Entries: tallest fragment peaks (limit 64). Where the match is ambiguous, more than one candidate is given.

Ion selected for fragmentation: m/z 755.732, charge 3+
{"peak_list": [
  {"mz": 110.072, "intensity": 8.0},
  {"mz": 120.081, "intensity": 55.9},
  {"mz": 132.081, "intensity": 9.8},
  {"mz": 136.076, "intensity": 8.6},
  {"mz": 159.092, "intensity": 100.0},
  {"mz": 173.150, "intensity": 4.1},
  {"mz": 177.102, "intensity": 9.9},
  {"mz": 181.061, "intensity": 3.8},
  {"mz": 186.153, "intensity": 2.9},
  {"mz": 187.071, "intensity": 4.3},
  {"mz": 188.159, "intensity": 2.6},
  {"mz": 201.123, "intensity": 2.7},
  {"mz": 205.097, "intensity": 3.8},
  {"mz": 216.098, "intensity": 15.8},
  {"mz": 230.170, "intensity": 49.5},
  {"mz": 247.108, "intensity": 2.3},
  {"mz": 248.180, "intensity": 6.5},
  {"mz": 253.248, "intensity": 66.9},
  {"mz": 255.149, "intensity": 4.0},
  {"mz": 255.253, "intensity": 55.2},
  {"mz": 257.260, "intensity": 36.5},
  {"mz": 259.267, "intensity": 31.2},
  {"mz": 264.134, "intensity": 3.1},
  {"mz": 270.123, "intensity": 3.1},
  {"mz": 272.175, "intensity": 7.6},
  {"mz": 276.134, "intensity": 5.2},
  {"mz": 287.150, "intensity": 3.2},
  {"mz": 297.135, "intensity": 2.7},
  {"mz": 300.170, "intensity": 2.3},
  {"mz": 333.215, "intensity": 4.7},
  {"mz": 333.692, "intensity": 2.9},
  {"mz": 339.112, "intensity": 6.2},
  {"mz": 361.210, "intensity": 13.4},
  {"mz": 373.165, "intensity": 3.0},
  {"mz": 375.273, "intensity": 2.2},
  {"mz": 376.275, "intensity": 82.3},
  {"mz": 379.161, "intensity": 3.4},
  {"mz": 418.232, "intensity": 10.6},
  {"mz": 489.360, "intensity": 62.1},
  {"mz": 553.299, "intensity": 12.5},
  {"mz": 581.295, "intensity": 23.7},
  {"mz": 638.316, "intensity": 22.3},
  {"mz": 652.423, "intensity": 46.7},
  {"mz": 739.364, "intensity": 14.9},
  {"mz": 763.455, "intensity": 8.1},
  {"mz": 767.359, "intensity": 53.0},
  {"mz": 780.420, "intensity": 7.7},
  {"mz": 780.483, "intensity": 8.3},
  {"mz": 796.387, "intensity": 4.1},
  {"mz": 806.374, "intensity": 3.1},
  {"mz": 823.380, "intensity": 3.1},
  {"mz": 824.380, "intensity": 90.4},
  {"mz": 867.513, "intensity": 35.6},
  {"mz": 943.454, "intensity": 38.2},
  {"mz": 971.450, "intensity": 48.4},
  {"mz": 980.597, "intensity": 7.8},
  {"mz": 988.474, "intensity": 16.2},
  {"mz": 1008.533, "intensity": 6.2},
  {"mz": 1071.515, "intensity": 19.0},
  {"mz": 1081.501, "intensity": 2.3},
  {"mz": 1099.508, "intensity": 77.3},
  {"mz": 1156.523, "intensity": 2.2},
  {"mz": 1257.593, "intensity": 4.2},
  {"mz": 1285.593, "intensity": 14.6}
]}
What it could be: {"[TMT6plex]-MGYGEGFQWLSQYIK[TMT6plex]": "99%"}
Molecular formula: C101[13C]8H159N21[15N]2O27S
Theoretical neutral mass: 2264.1706 Da
Bond coverage: 14 of 14
Protein match: small monomeric GTPase (KIW84_040889, A0A9D4X8R2)
Taxon: Pisum sativum
Order not shown by the fragments: none
Peak annotations:
376.275 → y1
489.360 → y2
652.423 → y3
780.483 → y4
867.513 → y5
980.597 → y6
361.210 → b1
418.232 → b2
581.295 → b3
638.316 → b4
767.359 → b5
824.380 → b6
971.450 → b7
1099.508 → b8
1285.593 → b9
763.455 → y4-NH3
806.374 → b6-H2O
1081.501 → b8-H2O
333.215 → a1
553.299 → a3
739.364 → a5
796.387 → a6
943.454 → a7
1071.515 → a8
1257.593 → a9
177.102 → int. GF-CO
187.071 → int. GE
201.123 → int. LS
205.097 → int. GF
216.098 → int. SQ
272.175 → int. WL-CO
276.134 → int. FQ
300.170 → int. WL
379.161 → int. SQY
120.081 → Imm-F
136.076 → Imm-Y
159.092 → Imm-W
230.170 → tag ion

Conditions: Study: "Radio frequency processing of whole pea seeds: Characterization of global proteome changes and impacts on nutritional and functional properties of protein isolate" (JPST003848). Sample species: Lathyrus oleraceus subsp. oleraceus. Recorded for this sample: material: seed protein isolate. The proteins underwent trypsin digestion. The measurements were made on Q Exactive.